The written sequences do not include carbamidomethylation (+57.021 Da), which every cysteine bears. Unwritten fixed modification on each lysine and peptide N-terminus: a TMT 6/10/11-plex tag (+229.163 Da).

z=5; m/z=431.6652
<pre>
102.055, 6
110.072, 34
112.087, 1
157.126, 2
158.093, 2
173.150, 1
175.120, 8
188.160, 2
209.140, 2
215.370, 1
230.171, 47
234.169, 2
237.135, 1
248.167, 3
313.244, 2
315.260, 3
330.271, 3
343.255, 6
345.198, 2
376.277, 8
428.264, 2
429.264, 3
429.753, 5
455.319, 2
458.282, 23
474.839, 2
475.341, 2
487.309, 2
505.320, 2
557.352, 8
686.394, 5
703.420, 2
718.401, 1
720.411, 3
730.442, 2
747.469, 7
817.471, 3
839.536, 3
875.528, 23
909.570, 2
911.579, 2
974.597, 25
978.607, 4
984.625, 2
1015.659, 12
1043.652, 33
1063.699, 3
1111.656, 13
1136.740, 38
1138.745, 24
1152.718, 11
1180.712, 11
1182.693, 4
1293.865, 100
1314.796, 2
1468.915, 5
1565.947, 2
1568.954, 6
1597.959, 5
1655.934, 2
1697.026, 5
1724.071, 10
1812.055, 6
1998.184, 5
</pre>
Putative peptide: IDVEKHVQSQKR
P(correct): 99%
Peak labels: 102.055: imm. E; 110.072: imm. H; 112.087: imm. R-NH3; 158.093: y1-NH3; 175.120: y1; 209.140: int(HV-CO); 230.171: whole tag; 237.135: int(HV); 315.260: a1; 343.255: b1; 428.264: parent-NH3^5; 429.264: y5-H2O^2; 429.753: y5-NH3^2; 458.282: b2; 487.309: int(EK); 557.352: b3; 686.394: b4; 730.442: y4-NH3; 747.469: y4; 875.528: y5; 974.597: y6; 1015.659: a5; 1043.652: b5; 1111.656: y7; 1152.718: a6; 1180.712: b6; 1468.915: y8; 1597.959: y9; 1697.026: y10; 1812.055: y11

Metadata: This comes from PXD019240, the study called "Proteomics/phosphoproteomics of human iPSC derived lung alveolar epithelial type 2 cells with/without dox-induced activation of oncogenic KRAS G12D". The specimen is from Homo sapiens. Conditions of this sample: strain: iPSC line with NKX2-1 GFP and SFTPC tdTomato reporters; material: iPSC-derived alveolar epithelial type 2 cells; genotype: doxycycline-inducible KRAS G12D in AAVS1; extract: whole proteome; tmt mix: doxycycline vs vehicle. Enzymatic digestion was performed using trypsin. Acquisition was done on Q Exactive HF-X. Fragment m/z values are singly charged equivalents where a charge could be assigned, and as recorded otherwise.